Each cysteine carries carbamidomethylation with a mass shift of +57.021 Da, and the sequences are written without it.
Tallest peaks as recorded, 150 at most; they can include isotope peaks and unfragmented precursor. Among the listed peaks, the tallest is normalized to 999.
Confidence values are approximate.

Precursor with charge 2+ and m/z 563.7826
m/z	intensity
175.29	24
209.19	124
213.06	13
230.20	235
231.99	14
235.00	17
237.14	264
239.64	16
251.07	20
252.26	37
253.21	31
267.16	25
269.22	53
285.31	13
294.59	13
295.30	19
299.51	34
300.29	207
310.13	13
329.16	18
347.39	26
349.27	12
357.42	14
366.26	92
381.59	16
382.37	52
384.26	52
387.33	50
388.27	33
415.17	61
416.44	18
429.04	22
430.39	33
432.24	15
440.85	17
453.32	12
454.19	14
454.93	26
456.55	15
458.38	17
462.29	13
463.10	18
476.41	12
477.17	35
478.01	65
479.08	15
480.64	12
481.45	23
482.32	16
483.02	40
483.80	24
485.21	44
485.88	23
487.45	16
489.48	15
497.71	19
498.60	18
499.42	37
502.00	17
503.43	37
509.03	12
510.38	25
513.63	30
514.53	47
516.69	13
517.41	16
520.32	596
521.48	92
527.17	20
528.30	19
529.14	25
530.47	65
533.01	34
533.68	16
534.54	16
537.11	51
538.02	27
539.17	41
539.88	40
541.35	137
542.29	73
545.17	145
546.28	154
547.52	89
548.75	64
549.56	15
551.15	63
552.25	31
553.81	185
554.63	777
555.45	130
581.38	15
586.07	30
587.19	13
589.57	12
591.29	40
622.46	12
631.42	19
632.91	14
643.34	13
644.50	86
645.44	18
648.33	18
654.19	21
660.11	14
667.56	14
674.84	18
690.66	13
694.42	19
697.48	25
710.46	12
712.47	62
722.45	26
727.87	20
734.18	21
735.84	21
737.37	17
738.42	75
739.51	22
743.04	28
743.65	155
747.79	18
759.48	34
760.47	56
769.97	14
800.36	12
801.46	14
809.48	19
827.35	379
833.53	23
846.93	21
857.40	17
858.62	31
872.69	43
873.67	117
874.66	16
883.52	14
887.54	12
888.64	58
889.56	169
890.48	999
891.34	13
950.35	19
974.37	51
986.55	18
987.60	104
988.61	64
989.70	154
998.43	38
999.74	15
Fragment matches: y2 +FK[+6.0201] 300.29, y4 +DD 530.47, y6 +GG 644.50, y7 +V 743.65, y8 +F 890.48, y9 +V 989.70, b2 +HV 237.14, b3 +F 384.26, b7 712.47, b8 +D 827.35, y8-NH3 873.67, b3-H2O 366.26, a2 209.19, parent-H2O++ 554.63, y6 iso1 645.44, y8-NH3 iso1 874.66, y8 iso1 891.34
Plausible peptides: {"HVFVGGDDFK[+6.0201]": "secure"}
Modified residues: a heavy SILAC label on K10
Formula: C46[13C]6H73N13O15
Calculated mass: 1125.5550 Da
Explained intensity: 41%
Bonds covered: 7 of 9
Protein's organism: Mus musculus
Measured neutral mass: 1125.551 Da

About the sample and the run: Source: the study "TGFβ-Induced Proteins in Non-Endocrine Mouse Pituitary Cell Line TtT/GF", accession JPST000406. Organism of origin: Mus musculus. Conditions of this sample: strain: TtT/GF; material: cultured cells; silac mix: vehicle (light) and TGFβ (heavy); fraction: fraction 6. Enzyme: trypsin. Instrument of acquisition: LTQ Orbitrap. Fragments were measured at unit resolution, so match them within 0.5 m/z.